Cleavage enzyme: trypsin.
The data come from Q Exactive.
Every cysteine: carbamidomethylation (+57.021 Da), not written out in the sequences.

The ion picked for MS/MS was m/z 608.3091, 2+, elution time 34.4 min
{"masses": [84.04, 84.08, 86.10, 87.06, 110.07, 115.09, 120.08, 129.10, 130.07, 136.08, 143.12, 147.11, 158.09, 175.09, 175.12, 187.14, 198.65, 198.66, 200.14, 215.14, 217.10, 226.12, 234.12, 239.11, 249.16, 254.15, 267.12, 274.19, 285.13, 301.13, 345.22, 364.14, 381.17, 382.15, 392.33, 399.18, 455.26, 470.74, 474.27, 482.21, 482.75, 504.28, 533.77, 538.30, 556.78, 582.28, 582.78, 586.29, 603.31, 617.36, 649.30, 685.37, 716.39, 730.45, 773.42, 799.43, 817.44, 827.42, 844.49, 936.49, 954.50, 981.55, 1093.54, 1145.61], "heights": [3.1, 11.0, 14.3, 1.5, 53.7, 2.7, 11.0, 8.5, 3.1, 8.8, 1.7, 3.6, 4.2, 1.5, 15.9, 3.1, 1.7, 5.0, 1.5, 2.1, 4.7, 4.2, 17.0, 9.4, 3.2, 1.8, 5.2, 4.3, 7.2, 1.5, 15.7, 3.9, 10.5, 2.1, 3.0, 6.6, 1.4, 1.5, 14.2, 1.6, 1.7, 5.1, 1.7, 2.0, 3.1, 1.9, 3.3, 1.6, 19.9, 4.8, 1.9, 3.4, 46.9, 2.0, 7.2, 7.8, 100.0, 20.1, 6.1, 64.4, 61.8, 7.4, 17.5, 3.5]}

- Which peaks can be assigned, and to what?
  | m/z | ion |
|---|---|
| 817.44 | y7 |
| 936.49 | y8-18 |
| 954.50 | y8 |
| 110.07 | imm. H |
| 716.39 | y6 |
| 603.31 | y5 |
| 234.12 | a2 |
| 175.12 | y1 |
| 345.22 | y3 |
| 86.10 | imm. L/I |
| 474.27 | y4 |
| 120.08 | imm. F |
| 381.17 | b3-18 |
| 239.11 | int(HT) |
| 799.43 | y7-18 |
| 285.13 | int(FH) |
| 399.18 | b3 |
| 158.09 | y1-17 |
| 84.04 | imm. E-18 |
| 187.14 | int(TI-28) |
| 215.14 | int(TI) |
| 382.15 | b3-17 |
| 586.29 | y5-17 |
| 482.21 | b4-18 |
| 87.06 | a1 |

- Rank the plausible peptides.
  - NFHTIEEGIR | 99%

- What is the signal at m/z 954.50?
  What appears at m/z 954.50 is y8, namely the last 8 residues (HTIEEGIR), charge 1+.

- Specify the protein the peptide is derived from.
  Carbon-nitrogen family hydrolase (FUT82_01135, A0AAE6IRZ9, Treponema phagedenis), residues 18 to 27; it is shared, with other genes numbering 1.

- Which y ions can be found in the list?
  y1, y3, y4, y5, y6, y7 and y8.